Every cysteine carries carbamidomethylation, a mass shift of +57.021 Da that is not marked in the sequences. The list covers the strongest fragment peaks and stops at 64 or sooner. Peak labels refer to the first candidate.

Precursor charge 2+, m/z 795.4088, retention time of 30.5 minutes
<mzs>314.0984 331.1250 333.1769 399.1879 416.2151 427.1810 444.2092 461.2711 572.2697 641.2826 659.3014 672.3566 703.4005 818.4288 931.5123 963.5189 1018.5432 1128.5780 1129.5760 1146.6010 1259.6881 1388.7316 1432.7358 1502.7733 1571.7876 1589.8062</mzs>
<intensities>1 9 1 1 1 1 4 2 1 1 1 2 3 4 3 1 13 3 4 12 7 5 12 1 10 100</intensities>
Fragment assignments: b3-NH3 (314.0984) | b3 (331.1250) | y3 (333.1769) | a4 (416.2151) | b4-NH3 (427.1810) | b4 (444.2092) | y4 (461.2711) | b5 (572.2697) | b6 (659.3014) | y6 (703.4005) | y7 (818.4288) | y8 (931.5123) | y9 (1018.5432) | y10-NH3 (1129.5760) | y10 (1146.6010) | y11 (1259.6881) | y12 (1388.7316) | y13 (1502.7733) | p (1589.8062)
Candidates:
1) SNEIQSLDELKGEK - 0.99
Molecular formula: C66H112N18O27; Explained intensity: 85%; Bonds covered: 10 of 13; Precursor neutral mass: 1588.803 Da; Order not fixed by the main ion series: E9-L10, G12-K14

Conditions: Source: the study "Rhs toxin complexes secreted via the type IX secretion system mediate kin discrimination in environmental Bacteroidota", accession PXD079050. The sample originates from Chryseobacterium nematophagum. Sample conditions: material: culture supernatant (secreted proteins); time: overnight culture; extract: TCA precipitation. Proteins were proteolysed with trypsin. Source instrument: timsTOF HT.